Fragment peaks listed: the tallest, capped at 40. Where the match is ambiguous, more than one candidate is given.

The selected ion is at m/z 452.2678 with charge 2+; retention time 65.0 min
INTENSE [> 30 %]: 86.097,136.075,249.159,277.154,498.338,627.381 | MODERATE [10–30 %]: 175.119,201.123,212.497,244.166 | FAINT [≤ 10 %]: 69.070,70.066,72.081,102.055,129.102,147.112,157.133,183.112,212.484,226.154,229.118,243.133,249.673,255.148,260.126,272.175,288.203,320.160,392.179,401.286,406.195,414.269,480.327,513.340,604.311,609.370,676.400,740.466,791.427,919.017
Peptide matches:
- YLEPIIR	0.99
PTMs: none | Elemental formula: C43H70N10O11 | Precursor mass error: -1.7 ppm | Backbone bonds with an ion: 6 of 6 | From protein: Carbonic anhydrase (CNAG_05144, J9VPA7) | Location: 152-158 | Neutral mass: 902.521 Da
Annotated peaks: [(175.119, "y(1)"), (288.203, "y(2)"), (401.286, "y(3)"), (498.338, "y(4)"), (249.673, "y(4)²⁺"), (627.381, "y(5)"), (740.466, "y(6)"), (277.154, "b(2)"), (406.195, "b(3)"), (480.327, "y(4)-H2O"), (609.370, "y(5)-H2O"), (249.159, "a(2)"), (243.133, "int. LE"), (70.066, "imm P"), (86.097, "imm L/I"), (102.055, "imm E"), (136.075, "imm Y")]
Apparently also in the isolation window: IDYVGLPK, charge 2, m/z 452.76; its peaks: y(1) 147.112, b(2) 229.118, y(2) 244.166, b(3) 392.179, y(4) 414.269, y(5) 513.340, y(6) 676.400, y(7) 791.427

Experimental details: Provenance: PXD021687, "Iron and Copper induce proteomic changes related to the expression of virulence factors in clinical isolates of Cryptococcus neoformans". Organism(s): Cryptococcus neoformans VNI. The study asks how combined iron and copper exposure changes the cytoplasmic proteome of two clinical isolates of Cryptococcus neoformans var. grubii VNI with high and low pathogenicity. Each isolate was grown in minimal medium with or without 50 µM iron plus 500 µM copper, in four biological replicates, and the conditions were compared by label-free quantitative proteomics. The sample: strain: clinical isolate 2807 (VNI); material: cytoplasmic protein extract of yeast cells; medium: minimal medium. The protease used was trypsin. For these measurements the instrument was Q Exactive HF.